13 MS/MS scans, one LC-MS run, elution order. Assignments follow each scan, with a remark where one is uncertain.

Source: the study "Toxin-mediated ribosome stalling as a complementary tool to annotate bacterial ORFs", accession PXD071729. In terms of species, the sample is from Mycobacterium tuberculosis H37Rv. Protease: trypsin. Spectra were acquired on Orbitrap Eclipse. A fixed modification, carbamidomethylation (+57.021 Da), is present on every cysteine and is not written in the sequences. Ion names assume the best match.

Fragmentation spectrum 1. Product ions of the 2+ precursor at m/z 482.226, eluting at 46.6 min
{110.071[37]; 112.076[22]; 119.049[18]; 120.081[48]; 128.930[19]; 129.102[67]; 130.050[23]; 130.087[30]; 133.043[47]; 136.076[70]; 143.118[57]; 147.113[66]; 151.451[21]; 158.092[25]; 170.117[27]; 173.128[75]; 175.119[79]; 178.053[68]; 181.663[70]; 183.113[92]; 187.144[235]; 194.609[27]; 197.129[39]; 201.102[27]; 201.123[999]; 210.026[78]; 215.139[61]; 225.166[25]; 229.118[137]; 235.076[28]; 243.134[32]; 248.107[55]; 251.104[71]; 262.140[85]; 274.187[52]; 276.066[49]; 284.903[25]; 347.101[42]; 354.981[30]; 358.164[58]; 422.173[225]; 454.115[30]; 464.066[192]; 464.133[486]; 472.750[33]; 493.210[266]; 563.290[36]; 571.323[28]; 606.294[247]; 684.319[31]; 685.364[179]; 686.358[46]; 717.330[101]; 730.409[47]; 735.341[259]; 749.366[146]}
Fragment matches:
ion	m/z
y_1-H2O	129.102
y_1-NH3	130.087
imm(C(cam))	133.043
y_1	147.113
a_2	201.123
internal LE-CO	215.139
b_2	229.118
internal LE	243.134
y_2	262.140
internal CD	276.066
internal ACD	347.101
b_3	358.164
y_3	422.173
y_4	493.210
y_5	606.294
y_6-H2O	717.330
y_6	735.341
Rank 1: DLELACDK
Reliability: confident

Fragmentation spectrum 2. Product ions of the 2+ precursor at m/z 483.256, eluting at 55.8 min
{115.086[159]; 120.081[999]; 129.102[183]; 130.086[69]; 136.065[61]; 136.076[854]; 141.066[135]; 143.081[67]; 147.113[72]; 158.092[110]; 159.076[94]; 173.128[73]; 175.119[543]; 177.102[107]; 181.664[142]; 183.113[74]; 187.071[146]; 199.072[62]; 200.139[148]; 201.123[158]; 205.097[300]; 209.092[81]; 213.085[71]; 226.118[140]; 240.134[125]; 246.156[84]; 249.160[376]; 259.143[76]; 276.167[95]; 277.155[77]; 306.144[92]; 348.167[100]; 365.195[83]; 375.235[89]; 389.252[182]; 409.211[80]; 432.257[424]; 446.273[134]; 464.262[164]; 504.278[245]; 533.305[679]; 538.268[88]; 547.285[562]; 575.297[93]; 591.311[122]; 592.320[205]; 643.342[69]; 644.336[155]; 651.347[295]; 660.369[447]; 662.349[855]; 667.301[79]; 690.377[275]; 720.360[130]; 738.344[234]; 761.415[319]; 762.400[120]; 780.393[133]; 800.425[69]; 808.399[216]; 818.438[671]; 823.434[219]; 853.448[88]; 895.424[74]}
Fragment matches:
ion	m/z
imm(F)	120.081
y_1-NH3	158.092
y_1	175.119
a_2	177.102
b_2	205.097
y_2	246.156
y_4	446.273
y_5	533.305
y_6-H2O	644.336
y_6	662.349
b_7	720.360
y_7	761.415
y_8-H2O	800.425
y_8	818.438
Rank 1: FGVESSIAR
Reliability: confident
Likely also present: ADEFDITR, 2+, precursor 483.73. Ions: b_2 187.071, y_2 276.167, y_3 389.252, y_4 504.278, y_5 651.347, y_6 780.393

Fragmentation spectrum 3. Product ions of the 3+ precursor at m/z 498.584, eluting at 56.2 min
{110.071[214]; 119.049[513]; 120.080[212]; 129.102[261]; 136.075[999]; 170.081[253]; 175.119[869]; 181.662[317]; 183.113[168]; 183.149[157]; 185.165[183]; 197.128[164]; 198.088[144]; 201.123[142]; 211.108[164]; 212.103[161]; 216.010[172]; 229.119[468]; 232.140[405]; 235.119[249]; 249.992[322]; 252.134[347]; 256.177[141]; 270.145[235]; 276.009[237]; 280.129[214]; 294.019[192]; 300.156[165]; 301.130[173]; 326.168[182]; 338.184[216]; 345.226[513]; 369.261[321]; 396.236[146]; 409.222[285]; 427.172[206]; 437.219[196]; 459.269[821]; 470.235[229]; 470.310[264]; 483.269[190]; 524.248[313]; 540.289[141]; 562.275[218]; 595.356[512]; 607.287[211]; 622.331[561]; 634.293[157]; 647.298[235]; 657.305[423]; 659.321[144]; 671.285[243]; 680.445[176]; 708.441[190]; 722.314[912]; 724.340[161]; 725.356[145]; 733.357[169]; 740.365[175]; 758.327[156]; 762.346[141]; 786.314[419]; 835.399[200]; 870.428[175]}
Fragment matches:
ion	m/z
b_2-NH3^2	120.080
imm(Y)	136.075
y_1	175.119
b_2	256.177
y_2	338.184
b_3	369.261
y_3	409.222
y_4	524.248
b_5	595.356
y_5-CH4SO	607.287
y_5	671.285
a_6	680.445
b_6	708.441
y_6-CH4SO	722.314
y_6	786.314
y_7-CH4SO	835.399
Rank 1: RVIEPIDM(+15.99)DAYR
Reliability: confident

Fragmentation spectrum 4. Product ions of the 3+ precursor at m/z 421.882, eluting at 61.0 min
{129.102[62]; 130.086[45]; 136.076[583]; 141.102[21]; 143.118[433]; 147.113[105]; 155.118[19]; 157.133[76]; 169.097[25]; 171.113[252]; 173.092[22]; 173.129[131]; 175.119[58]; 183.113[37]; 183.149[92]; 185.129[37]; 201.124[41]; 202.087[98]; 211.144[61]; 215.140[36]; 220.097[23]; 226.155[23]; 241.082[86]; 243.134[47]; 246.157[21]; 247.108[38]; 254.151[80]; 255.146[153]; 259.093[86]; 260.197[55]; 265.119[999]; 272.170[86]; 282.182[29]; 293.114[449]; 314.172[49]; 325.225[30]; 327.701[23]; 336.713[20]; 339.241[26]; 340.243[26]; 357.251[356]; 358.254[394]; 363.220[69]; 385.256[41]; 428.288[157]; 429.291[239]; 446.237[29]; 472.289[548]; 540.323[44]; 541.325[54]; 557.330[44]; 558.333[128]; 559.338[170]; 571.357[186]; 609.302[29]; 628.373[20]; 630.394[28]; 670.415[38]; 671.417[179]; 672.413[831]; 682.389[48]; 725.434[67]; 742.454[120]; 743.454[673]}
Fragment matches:
ion	m/z
imm(Y)	136.076
y_1	175.119
y_2	246.157
y_4	446.237
y_5	609.302
Rank 1: AGGAVAEVYAEAR
Reliability: possible
Likely also present: VALEAPLK, 2+, precursor 420.76. Ions: y_1 147.113, b_2 171.113, y_2 260.197, y_3 357.251, y_4 428.288, y_5 557.330, y_6 670.415

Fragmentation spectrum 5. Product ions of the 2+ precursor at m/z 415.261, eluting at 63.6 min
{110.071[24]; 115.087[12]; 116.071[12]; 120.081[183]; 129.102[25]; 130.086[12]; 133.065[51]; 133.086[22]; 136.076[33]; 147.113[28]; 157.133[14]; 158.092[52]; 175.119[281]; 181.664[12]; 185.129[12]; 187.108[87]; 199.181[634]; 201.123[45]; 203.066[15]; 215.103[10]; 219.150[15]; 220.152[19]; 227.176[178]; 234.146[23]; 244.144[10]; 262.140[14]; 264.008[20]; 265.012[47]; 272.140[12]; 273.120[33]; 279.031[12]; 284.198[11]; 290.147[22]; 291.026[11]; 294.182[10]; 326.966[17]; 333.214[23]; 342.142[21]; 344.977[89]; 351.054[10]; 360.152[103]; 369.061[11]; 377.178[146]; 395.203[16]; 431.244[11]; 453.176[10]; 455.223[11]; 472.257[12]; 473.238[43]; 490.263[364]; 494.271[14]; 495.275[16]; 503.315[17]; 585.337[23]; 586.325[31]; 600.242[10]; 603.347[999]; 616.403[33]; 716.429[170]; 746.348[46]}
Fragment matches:
ion	m/z
y_1-NH3	158.092
y_1	175.119
a_2	199.181
internal LS	201.123
internal SD	203.066
b_2	227.176
y_2-NH3	273.120
y_2	290.147
y_3-NH3	360.152
y_3	377.178
y_4-NH3	473.238
y_4	490.263
y_5-H2O	585.337
y_5-NH3	586.325
y_5	603.347
y_6	716.429
Rank 1: IIILSDR
Reliability: confident

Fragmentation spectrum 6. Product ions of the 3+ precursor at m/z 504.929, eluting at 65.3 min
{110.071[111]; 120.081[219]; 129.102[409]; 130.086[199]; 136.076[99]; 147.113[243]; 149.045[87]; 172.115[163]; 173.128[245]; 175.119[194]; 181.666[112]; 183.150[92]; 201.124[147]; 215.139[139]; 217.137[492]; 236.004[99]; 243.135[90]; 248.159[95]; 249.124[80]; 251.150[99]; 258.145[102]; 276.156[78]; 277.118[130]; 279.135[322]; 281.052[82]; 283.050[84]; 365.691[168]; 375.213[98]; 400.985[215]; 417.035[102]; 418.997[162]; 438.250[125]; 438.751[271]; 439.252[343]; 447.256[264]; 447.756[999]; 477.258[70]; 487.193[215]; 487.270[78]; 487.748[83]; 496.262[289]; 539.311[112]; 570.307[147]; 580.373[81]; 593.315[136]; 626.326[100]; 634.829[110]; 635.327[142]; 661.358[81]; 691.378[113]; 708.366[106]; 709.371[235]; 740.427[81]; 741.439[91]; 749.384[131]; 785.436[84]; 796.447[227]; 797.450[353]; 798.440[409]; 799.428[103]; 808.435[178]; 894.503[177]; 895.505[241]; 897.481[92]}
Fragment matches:
ion	m/z
imm(H)	110.071
y_1-H2O	129.102
y_1-NH3	130.086
y_1	147.113
a_2	217.137
y_2	248.159
y_5-H2O^2	258.145
y_10^2	570.307
y_11^2	634.829
y_11^2 iso1	635.327
y_6	661.358
y_12^2	691.378
y_8	897.481
Rank 1: MIELEVHQADVTK
Reliability: confident

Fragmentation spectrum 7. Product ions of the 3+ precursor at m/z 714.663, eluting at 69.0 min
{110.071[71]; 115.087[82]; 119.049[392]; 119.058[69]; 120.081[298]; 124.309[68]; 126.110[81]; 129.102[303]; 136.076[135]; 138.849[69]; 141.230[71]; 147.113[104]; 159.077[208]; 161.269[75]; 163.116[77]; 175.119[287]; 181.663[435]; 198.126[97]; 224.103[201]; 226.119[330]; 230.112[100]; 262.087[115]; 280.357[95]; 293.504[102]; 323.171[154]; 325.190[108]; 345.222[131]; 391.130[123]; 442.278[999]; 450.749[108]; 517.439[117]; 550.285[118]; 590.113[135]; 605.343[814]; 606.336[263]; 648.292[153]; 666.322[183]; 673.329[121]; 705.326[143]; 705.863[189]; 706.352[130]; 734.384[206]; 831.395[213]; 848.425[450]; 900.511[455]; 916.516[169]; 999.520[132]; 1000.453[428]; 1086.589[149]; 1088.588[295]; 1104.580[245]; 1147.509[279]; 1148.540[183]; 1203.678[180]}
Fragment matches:
ion	m/z
imm(H)	110.071
imm(F)	120.081
imm(Y)	136.076
a_2	159.077
y_1	175.119
internal TQ	230.112
internal M(+15.99)N	262.087
y_3	345.222
internal M(+15.99)NE	391.130
y_4	442.278
y_5	605.343
b_6	666.322
b_7-H2O	705.326
y_6	734.384
y_7-NH3	831.395
y_7	848.425
b_10	1000.453
b_11	1147.509
Rank 1: DATQIHGGYGFM(+15.99)NEYPVAR
Reliability: confident

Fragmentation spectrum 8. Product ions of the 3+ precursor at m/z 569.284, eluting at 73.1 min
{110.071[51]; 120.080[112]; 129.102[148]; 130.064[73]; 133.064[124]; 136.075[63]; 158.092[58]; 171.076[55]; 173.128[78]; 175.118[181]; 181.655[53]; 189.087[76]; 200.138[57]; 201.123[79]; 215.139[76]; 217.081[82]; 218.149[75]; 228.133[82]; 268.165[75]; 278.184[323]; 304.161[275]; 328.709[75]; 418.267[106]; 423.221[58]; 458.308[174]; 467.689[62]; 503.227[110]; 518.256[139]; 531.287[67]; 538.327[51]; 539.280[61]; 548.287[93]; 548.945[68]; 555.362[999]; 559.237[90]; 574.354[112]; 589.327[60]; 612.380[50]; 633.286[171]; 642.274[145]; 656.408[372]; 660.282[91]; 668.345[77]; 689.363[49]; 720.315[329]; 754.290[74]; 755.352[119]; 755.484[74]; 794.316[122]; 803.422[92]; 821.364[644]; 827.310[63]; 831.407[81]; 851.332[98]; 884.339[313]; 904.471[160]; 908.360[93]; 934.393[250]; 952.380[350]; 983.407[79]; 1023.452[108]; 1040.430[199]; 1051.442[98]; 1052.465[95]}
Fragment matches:
ion	m/z
imm(H)	110.071
imm(F)	120.080
imm(Y)	136.075
y_1-NH3	158.092
y_1	175.118
y_2	304.161
y_4	531.287
y_8^2	539.280
y_5	668.345
y_6	831.407
Rank 1: M(+15.99)PEGVVFVYHVQER
Reliability: probable
Likely also present: TDAEAATLITSDVDER, 3+, precursor 569.61. Ions: b_2 217.081, y_4 518.256, b_6 559.237, y_5 633.286, b_7 660.282, y_6 720.315, y_7 821.364

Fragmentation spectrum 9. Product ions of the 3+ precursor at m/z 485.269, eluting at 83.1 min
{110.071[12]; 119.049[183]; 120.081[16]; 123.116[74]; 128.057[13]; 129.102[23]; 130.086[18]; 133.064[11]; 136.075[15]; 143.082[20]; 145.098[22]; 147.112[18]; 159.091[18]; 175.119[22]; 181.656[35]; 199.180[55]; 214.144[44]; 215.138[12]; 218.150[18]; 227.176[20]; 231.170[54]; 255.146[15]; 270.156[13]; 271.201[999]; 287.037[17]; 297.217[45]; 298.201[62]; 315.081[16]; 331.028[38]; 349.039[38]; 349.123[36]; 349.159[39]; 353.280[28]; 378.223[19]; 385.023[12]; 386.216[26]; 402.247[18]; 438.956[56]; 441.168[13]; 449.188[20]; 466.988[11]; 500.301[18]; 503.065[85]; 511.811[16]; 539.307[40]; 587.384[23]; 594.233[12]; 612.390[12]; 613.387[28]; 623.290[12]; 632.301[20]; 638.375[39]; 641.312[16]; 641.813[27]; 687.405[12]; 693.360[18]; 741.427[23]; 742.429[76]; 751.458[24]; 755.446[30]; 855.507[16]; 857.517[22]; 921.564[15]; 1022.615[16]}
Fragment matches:
ion	m/z
imm(H)	110.071
imm(W)	159.091
y_1	175.119
y_5^2	270.156
y_4	402.247
y_10^2	511.811
y_5	539.307
y_6	638.375
y_7	751.458
y_9	921.564
y_10	1022.615
Rank 1: STGWTGLIVHGAVR
Reliability: probable

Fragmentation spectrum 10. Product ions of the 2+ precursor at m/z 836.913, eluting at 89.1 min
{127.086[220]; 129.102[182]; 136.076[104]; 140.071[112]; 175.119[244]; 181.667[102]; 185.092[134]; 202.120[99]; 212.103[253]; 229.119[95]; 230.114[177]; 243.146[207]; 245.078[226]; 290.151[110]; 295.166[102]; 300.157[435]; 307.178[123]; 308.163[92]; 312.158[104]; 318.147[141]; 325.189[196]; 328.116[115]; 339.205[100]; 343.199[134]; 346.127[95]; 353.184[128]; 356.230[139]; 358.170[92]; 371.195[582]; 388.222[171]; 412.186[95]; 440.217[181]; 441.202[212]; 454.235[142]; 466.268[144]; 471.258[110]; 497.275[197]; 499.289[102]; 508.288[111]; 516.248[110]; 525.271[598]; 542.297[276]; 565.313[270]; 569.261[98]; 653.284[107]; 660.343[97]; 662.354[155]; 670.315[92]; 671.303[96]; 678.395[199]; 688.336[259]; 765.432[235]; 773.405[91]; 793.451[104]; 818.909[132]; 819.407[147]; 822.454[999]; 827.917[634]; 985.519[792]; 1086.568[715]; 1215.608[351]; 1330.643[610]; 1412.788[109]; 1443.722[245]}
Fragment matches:
ion	m/z
imm(Y)	136.076
y_1	175.119
a_2	202.120
b_2-H2O	212.103
internal ID	229.119
b_2	230.114
internal DE	245.078
b_3-H2O	325.189
internal DET-H2O	328.116
b_3	343.199
internal DET	346.127
b_4-H2O	440.217
b_4-NH3	441.202
y_4	508.288
y_5	565.313
b_5-H2O	569.261
b_6-H2O	670.315
b_6-NH3	671.303
y_6	678.395
y_7	765.432
y_8	822.454
precursor-H2O^2	827.917
y_9	985.519
y_10	1086.568
y_11	1215.608
y_12	1330.643
y_13	1443.722
Rank 1: QTIDETYGSLGGYLR
Reliability: confident

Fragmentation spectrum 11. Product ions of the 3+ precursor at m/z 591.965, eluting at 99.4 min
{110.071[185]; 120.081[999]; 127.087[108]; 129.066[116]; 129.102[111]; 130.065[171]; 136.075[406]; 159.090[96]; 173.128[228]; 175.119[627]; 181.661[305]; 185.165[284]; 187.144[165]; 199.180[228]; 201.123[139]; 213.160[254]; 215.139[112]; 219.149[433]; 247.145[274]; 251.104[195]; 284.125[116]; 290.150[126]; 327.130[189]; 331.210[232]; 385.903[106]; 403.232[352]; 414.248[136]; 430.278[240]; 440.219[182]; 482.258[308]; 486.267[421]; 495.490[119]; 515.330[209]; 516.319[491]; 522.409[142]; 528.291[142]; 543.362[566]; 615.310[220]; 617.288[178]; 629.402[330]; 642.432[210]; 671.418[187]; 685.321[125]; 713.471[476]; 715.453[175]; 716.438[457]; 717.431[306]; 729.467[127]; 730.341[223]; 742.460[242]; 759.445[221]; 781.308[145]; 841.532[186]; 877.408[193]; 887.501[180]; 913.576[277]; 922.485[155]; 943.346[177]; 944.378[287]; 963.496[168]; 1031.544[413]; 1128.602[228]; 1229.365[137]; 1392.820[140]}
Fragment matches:
ion	m/z
imm(F)	120.081
imm(W)	159.090
y_1	175.119
a_2	185.165
b_2	213.160
y_2	290.150
y_4	486.267
y_5	615.310
y_6	730.341
y_7	877.408
Rank 1: VLLAGWEQFDEPVDR
Reliability: confident

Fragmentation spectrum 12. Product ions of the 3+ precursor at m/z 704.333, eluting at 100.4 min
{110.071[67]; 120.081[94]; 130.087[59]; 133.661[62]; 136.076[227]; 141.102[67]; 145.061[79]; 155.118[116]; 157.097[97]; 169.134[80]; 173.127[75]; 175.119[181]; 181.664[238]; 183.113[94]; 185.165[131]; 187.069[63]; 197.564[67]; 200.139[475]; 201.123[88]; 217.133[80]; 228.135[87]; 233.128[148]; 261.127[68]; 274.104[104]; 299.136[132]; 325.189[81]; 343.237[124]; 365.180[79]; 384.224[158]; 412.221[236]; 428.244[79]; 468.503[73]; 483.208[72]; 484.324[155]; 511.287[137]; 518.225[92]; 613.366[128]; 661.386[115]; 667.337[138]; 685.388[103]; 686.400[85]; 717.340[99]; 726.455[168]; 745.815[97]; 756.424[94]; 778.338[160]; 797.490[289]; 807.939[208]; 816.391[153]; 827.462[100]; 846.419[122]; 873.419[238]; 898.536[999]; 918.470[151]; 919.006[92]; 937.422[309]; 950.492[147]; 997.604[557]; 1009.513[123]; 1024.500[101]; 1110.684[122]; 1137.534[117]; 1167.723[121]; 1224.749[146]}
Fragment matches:
ion	m/z
imm(F)	120.081
y_1-NH3	130.087
imm(Y)	136.076
b_2	145.061
b_3	274.104
y_3-CH4SO	343.237
b_5	518.225
y_11^2	667.337
y_5	717.340
b_7	778.338
y_7-CH4SO	873.419
y_7	937.422
y_9	1137.534
Rank 1: SGEPFPYPVTVGYM(+15.99)YIM(+15.99)K
Reliability: probable

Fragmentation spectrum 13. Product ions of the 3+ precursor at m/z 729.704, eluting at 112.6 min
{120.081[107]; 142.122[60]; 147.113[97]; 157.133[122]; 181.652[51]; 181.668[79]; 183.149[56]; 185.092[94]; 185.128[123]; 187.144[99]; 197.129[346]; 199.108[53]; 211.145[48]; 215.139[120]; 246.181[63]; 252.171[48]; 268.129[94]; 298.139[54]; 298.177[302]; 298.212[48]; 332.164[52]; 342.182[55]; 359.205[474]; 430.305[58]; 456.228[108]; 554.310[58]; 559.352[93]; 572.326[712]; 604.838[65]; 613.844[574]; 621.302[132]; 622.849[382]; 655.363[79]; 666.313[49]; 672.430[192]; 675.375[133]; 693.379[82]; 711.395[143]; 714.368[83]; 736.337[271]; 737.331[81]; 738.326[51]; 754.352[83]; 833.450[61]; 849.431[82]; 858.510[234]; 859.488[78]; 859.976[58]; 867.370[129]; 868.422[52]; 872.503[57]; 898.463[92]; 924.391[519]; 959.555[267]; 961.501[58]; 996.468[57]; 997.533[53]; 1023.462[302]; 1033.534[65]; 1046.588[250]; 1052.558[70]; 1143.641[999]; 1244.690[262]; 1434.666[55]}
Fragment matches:
ion	m/z
imm(F)	120.081
a_2	157.133
b_2	185.128
b_3	298.212
y_3-NH3	342.182
y_3	359.205
y_4-H2O	456.228
y_5	621.302
y_6	736.337
b_8-NH3	833.450
y_7	867.370
y_8	924.391
y_9	1023.462
y_14	1434.666
Rank 1: ALLPIMNPGGSIVGMDFDPSR
Reliability: probable
Likely also present: LTTPSTWLEALVK, 2+, precursor 729.91. Ions: y_1 147.113, b_2 215.139, y_2 246.181, y_4 430.305, y_6 672.430, y_7 858.510, y_8 959.555, y_9 1046.588, y_10 1143.641, y_11 1244.690